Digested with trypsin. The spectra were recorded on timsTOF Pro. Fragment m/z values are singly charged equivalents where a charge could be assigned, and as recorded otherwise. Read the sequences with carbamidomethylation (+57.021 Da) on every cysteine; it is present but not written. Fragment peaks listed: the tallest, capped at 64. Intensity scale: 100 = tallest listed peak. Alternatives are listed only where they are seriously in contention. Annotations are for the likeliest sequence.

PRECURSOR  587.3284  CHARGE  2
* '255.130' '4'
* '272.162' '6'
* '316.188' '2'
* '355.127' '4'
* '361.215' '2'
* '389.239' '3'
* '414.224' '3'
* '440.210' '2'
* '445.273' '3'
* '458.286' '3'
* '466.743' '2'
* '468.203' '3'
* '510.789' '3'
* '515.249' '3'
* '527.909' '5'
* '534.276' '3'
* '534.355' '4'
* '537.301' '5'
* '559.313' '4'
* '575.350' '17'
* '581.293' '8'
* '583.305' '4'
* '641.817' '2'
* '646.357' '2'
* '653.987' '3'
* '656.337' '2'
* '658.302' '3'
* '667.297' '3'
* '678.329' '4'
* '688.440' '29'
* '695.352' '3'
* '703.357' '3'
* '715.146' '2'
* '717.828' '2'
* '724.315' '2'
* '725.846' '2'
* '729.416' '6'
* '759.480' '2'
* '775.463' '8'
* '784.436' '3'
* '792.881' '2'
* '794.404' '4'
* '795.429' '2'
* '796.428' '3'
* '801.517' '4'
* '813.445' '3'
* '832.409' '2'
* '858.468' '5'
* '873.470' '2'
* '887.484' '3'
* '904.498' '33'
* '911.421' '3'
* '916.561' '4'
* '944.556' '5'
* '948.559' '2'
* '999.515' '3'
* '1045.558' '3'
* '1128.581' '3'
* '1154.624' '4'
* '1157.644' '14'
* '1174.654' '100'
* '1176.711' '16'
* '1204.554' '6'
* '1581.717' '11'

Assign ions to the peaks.
y5	688.44
y4	575.35
b5-H2O	581.29
y6	801.52
b3-H2O	355.13
b4-H2O	468.20
b6	813.45
y7++	458.29
y3	361.22
b6-H2O	795.43

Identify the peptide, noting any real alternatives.
EENLLK(+86.04)VSR, fairly confident, 90%

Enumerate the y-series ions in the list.
y3, y4, y5, y6 and y7.

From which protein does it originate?
Ubiquitin-like domain-containing CTD phosphatase 1 (Ublcp1, Q8BGR9), residues 112 to 120.

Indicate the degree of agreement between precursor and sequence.
The calculated m/z is 587.3273, so the error is +1.8 ppm.